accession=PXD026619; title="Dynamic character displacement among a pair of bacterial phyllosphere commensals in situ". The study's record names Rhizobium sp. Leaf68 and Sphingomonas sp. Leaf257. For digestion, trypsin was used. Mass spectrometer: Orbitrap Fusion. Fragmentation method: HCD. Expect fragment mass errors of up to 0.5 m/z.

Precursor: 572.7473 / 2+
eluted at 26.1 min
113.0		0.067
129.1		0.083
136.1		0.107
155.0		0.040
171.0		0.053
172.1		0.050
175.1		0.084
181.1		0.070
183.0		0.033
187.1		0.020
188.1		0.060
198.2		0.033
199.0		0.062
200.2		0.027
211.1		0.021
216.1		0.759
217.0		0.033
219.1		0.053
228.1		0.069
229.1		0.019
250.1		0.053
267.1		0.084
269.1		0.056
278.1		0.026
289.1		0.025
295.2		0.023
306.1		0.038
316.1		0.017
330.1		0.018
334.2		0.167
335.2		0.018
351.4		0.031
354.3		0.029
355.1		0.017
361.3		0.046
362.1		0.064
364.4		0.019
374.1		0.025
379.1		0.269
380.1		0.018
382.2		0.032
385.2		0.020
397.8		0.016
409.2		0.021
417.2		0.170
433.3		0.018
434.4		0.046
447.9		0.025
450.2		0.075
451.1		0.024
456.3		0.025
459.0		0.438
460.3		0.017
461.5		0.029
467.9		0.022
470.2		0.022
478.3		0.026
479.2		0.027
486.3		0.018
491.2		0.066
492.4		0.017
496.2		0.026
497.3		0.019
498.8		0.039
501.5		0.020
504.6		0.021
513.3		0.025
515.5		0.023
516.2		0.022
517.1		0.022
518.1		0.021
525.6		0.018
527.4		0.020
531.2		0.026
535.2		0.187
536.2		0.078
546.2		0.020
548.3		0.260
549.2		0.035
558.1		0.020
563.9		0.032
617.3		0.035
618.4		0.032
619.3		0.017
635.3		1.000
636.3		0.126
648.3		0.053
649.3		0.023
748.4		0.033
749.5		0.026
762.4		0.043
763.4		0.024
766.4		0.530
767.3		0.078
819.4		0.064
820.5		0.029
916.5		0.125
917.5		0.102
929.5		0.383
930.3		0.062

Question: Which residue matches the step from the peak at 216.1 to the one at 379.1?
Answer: A gap of 163.0 fits tyrosine (Y), residue mass 163.1.

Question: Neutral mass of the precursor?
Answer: In daltons, 1143.480, from (m/z − 1.00728) × 2.

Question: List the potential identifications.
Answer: {"TNYMSGGQMR": "99%"}

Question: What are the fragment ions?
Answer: Imm-Y at 136.1; y1+ at 175.1; a2+ at 188.1; b2-H2O+ at 198.2; b2-NH3+ at 199.0; b2+ at 216.1; y2-NH3+ at 289.1; y2+ at 306.1; b3-H2O+ at 361.3; b3-NH3+ at 362.1; b3+ at 379.1; b3+ isotope at 380.1; y3-NH3+ at 417.2; y3+ at 434.4; y4+ at 491.2; y4+ isotope at 492.4; y5+ at 548.3; y5+ isotope at 549.2; y6-H2O+ at 617.3; y6+ at 635.3; y7-H2O+ at 748.4; y7+ at 766.4; y7+ isotope at 767.3; y8+ at 929.5; y8+ isotope at 930.3

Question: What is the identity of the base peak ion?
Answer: That peak, m/z 635.3, is y6+: the last 6 residues (SGGQMR), charge 1+.